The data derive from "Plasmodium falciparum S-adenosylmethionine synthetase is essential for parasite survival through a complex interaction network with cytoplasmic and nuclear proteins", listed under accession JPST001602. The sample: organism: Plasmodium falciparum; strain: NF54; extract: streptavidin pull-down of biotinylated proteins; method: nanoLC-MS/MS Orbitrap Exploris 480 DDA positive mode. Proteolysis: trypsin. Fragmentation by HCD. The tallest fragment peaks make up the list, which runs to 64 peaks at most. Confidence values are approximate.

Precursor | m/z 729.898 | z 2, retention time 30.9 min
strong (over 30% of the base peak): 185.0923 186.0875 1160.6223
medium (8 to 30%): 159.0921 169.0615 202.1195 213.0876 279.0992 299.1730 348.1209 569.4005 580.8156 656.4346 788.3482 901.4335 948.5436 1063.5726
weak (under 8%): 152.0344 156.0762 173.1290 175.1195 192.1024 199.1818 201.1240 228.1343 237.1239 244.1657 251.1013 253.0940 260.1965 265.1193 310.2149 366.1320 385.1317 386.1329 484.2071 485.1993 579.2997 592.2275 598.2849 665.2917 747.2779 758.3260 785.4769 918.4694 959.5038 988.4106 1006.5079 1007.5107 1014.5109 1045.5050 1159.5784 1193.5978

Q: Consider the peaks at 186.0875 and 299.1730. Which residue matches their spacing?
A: Measured gap 113.0855 versus residue mass 113.0841: a match to leucine or isoleucine (L/I).

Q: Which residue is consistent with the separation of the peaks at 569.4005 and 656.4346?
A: The two peaks differ by 87.0341; this matches serine (S), residue mass 87.0320.

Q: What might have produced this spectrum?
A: GQIPDYESPVILK
Est. probability: 99%

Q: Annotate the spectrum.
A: 169.0615: b(2)-NH3, 185.0923: SP internal, 186.0875: b(2), 213.0876: PD internal, 251.1013: DY-CO internal, 260.1965: y(2), 279.0992: DY internal, 299.1730: b(3), 310.2149: PVI internal, 569.4005: y(5), 580.8156: y(10)²⁺, 592.2275: PDYES internal, 656.4346: y(6), 785.4769: y(7), 948.5436: y(8), 1063.5726: y(9), 1160.6223: y(10)

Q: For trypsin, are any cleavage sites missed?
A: None present.